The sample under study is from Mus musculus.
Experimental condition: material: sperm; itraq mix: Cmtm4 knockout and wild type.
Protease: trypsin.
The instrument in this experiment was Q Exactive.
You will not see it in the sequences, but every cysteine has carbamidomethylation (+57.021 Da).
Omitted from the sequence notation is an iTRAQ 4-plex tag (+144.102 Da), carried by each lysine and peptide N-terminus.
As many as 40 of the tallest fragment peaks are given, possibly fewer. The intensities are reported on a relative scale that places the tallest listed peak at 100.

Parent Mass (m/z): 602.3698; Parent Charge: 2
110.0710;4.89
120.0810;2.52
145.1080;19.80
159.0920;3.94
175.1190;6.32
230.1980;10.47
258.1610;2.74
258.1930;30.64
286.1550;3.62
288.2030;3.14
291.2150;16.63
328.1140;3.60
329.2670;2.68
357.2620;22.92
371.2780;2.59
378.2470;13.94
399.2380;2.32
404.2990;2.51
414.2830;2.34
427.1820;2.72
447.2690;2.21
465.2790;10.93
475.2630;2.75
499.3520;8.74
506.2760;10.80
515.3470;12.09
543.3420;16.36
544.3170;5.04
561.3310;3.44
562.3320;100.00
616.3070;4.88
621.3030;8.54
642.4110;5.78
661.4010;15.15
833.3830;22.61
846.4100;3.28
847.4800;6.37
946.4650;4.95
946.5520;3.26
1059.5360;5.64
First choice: LVWVPSSK - 0.99
Error: -1.4 ppm; Bond coverage: 7 of 7; Taxon: Mus musculus; Stretches of unproven order: none
Peak annotations:
* 145.1080 = tag ion
* 159.0920 = W immonium
* 230.1980 = a1
* 258.1610 = int(VW-CO)
* 258.1930 = b1
* 286.1550 = int(VW)
* 291.2150 = y1
* 329.2670 = a2
* 357.2620 = b2
* 378.2470 = y2
* 447.2690 = y3-H2O
* 465.2790 = y3
* 515.3470 = a3
* 543.3420 = b3
* 544.3170 = y4-H2O
* 562.3320 = y4
* 642.4110 = b4
* 661.4010 = y5
* 847.4800 = y6
* 946.5520 = y7